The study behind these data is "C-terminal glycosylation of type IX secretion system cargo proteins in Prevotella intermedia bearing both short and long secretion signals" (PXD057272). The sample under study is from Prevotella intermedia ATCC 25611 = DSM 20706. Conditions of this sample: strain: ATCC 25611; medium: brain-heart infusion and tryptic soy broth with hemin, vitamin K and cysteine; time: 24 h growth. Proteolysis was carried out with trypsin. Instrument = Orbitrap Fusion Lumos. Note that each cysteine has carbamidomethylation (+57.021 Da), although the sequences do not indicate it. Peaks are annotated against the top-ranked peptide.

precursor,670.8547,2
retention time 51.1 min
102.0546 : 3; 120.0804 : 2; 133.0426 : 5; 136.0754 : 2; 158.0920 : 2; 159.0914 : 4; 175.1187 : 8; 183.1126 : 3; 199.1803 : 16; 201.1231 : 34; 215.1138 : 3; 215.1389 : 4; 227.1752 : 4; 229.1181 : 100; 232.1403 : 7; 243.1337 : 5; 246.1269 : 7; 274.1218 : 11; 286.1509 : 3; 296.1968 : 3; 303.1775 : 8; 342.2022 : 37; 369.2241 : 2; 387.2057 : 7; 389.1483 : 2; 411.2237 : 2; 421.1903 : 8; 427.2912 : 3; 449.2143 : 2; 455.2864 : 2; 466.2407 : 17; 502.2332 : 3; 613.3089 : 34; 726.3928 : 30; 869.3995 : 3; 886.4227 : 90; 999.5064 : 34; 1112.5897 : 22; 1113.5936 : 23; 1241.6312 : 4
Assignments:
E immonium 102.0546
F immonium 120.0804
C(cam) immonium 133.0426
Y immonium 136.0754
y_1-NH3 158.0920
y_1 175.1187
internal LI-CO 199.1803
a_2 201.1231
y_2-NH3 215.1138
internal EL-CO 215.1389
internal LI 227.1752
b_2 229.1181
y_2 232.1403
internal EL 243.1337
internal IC-CO 246.1269
internal IC 274.1218
y_3-NH3 286.1509
y_3 303.1775
b_3 342.2022
internal LIC 387.2057
internal CLF 421.1903
a_4 427.2912
y_4-NH3 449.2143
b_4 455.2864
y_4 466.2407
y_5 613.3089
y_6 726.3928
y_7-NH3 869.3995
y_7 886.4227
y_8 999.5064
y_9 1112.5897
y_9 M+1 1113.5936
y_10 1241.6312
Assignment: VELICLFYAGR - confident
PTMs: only the fixed ones | Formula: C62H97N15O16S | Calculated monoisotopic mass: 1339.6958 Da | Error: -0.7 ppm | Backbone bonds with an ion: 10 of 10 | Observed mass: 1339.695 Da